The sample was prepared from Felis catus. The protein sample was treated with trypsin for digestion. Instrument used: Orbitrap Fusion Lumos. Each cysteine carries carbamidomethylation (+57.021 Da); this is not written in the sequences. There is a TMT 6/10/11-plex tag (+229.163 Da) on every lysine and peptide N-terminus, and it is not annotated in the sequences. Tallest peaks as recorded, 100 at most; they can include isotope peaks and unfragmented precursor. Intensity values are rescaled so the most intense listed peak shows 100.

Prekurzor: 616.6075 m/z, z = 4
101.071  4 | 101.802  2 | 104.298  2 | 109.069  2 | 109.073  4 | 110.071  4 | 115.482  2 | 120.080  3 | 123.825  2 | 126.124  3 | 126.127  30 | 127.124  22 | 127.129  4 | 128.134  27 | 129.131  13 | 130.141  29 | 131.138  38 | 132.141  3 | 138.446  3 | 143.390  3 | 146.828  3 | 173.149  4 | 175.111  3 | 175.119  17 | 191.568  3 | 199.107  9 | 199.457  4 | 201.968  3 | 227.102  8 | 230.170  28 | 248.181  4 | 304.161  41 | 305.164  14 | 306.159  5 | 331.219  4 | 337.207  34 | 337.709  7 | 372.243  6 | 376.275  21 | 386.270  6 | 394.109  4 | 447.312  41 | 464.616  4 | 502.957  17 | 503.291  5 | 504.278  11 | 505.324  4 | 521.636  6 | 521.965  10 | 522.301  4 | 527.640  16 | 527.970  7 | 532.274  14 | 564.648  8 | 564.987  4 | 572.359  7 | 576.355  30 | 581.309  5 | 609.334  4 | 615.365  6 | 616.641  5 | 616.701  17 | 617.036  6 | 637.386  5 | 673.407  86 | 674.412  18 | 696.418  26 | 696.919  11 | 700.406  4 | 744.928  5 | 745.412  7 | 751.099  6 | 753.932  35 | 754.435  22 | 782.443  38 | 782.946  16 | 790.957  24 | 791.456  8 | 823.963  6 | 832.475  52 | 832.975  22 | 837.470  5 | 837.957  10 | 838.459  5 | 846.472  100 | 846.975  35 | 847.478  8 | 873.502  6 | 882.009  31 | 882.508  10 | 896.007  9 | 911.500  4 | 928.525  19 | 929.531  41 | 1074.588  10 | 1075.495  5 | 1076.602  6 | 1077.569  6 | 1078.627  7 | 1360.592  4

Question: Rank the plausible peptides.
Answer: RPLRPQVVTDDGQVPEAK
Confidence: confident, 99%

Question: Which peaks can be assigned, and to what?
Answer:
101.071,Imm-Q
126.124,reporter
126.127,reporter
127.124,reporter
127.129,reporter
128.134,reporter
129.131,reporter
130.141,reporter
131.138,reporter
132.141,reporter iso1
199.107,internal PE-CO
227.102,internal PE
230.170,tag ion
337.207,y4++
337.709,y4++ iso1
376.275,y1
386.270,b1
447.312,y2
464.616,b10+++
502.957,b11+++
503.291,b11+++ iso1
521.965,b12+++
522.301,b12+++ iso1
564.648,b13+++
564.987,b13+++ iso1
576.355,y3
673.407,y4
674.412,y4 iso1
696.418,b10++
696.919,b10++ iso1
744.928,b11-H2O++
745.412,b11-NH3++
753.932,b11++
754.435,b11++ iso1
782.443,b12++
782.946,b12++ iso1
837.470,b13-H2O++
837.957,b13-NH3++
838.459,b13-NH3++ iso1
846.472,b13++
846.975,b13++ iso1
847.478,b13++ iso2
896.007,b14++